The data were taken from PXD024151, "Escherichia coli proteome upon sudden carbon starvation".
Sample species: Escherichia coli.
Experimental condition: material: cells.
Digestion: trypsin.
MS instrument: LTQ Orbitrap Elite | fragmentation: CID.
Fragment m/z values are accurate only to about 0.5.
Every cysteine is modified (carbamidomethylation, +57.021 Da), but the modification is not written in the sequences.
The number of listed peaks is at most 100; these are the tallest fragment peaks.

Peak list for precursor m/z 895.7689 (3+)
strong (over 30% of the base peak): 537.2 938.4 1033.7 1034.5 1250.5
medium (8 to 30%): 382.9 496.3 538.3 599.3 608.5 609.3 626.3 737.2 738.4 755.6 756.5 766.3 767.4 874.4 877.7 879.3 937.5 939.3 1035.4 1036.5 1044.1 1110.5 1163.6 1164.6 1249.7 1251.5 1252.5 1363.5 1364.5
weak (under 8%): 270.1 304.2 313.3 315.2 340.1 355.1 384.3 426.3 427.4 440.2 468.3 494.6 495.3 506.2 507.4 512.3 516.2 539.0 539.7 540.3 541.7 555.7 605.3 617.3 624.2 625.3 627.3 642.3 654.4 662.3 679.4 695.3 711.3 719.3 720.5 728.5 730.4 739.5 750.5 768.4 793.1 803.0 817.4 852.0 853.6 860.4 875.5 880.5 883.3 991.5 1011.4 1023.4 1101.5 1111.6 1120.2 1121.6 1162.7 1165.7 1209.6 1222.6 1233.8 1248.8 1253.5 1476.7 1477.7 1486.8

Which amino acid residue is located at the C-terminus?
Lysine (K)

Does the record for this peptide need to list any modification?
Yes, record cyclisation to pyroglutamate on the N-terminus and oxidation on M15.

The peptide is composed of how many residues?
The peptide is 25 residues long.

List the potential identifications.
* [Gln->pyro-Glu]-QSGGRGQYGHVVIDM[Oxidation]YPLEPGSNPK, confident, 99%

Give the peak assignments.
{"y6": 599.3, "b12²⁺": 605.3, "a7": 626.3, "b7": 654.4, "b14²⁺": 719.3, "b15²⁺": 793.1, "b8": 817.4, "b9 or b16²⁺": 874.4, "y9": 938.4, "y9 13C": 939.3, "b10": 1011.4, "b19²⁺": 1044.1, "y10": 1101.5, "b11": 1110.5, "b11 13C": 1111.6, "b12": 1209.6, "y12": 1363.5, "y12 13C": 1364.5, "y13": 1476.7, "y13 13C": 1477.7}

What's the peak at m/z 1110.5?
m/z 1110.5: b11, the first 11 residues (QSGGRGQYGHV), charge 1+.

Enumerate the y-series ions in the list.
y6, y9, y10, y12 and y13.

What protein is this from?
Elongation factor G (fusA, P0A6N0), residues 508 to 532.

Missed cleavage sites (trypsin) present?
1 missed: after R5.